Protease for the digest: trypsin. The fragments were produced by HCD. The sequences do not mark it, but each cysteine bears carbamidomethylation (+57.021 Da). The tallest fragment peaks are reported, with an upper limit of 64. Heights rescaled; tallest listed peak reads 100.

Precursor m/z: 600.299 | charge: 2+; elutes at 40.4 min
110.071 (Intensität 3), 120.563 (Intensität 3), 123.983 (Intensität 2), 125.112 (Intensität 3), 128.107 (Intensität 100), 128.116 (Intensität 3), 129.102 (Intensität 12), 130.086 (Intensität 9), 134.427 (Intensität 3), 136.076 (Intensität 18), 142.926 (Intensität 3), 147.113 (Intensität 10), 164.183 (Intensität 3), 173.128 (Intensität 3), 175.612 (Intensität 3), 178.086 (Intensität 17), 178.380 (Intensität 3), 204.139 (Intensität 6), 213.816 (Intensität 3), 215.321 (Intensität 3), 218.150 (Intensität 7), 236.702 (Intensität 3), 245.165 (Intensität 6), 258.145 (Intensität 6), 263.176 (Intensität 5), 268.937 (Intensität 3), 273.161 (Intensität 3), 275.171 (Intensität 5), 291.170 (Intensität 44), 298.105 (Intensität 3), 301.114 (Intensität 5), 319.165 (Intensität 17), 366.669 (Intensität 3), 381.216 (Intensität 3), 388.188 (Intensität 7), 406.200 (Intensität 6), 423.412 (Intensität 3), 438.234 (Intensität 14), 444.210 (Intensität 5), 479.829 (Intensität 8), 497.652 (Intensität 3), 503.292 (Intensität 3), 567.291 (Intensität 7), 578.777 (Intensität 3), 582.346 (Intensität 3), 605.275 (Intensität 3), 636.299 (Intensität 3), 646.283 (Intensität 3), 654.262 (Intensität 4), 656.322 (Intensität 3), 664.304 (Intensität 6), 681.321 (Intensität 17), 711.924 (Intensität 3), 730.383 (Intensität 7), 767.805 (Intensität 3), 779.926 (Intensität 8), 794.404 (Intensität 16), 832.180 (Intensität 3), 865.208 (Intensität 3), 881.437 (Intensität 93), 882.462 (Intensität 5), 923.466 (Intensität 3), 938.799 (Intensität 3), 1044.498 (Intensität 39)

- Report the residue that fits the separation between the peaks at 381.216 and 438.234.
  The step is 57.018; glycine (G) has residue mass 57.021 and matches it.

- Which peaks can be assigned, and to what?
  [(147.11, "y1"), (218.15, "y2"), (381.22, "y3"), (438.23, "y4"), (681.32, "y6"), (794.40, "y7"), (881.44, "y8"), (1044.50, "y9"), (319.17, "b2"), (406.20, "b3"), (129.10, "y1-H2O"), (130.09, "y1-NH3"), (388.19, "b3-H2O"), (128.11, "a1"), (291.17, "a2"), (301.11, "internal NEG"), (444.21, "internal SLNE"), (136.08, "imm. Y")]

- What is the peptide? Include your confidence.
  (+42.01)-IYSLNEGYAK (prob. 0.99)